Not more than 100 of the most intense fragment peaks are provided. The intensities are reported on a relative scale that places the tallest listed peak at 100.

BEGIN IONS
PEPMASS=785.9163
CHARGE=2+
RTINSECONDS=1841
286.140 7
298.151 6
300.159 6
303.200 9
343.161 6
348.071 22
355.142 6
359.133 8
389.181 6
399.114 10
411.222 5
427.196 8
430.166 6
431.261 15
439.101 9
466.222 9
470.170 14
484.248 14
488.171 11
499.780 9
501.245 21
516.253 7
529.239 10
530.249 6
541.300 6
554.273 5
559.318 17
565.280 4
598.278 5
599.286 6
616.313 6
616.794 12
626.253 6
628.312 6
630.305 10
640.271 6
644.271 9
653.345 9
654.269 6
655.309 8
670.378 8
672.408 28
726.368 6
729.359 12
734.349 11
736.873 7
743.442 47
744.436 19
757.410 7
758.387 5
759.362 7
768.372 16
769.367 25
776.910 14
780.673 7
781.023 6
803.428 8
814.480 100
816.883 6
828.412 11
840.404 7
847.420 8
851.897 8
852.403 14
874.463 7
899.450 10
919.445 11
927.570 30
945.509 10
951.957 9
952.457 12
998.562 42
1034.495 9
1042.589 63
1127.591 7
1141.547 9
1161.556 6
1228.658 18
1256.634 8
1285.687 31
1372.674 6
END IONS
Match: GVEGWDIAALQQGVK - almost certain
Formula: C70H111N19O22
Calculated monoisotopic mass: 1569.8151 Da
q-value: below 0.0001
Protein match: Protein translocase subunit SecA (secA, Q1D1H8)
Protein's organism: Myxococcus xanthus
Neutral mass: 1569.818 Da
Order not fixed by the main ion series: V2-E3, G13-K15
Assignments: y3 303.20, y4 431.26, y5 559.32, y6 672.41, y7 743.44, y8 814.48, y9 927.57, y10 1042.59, y11 1228.66, y12 1285.69, y14++ 757.41, b3 286.14, b4 343.16, b5 529.24, b6 644.27, b6-H2O 626.25, a5 501.25, precursor-H2O++ 776.91, int GWD 359.13

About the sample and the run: Taxonomy: Myxococcus xanthus DK 1622. Sample conditions: strain: DK1622 background; material: cells. Protease used: trypsin. Precursors were fragmented using HCD; instrument: Orbitrap Exploris 480.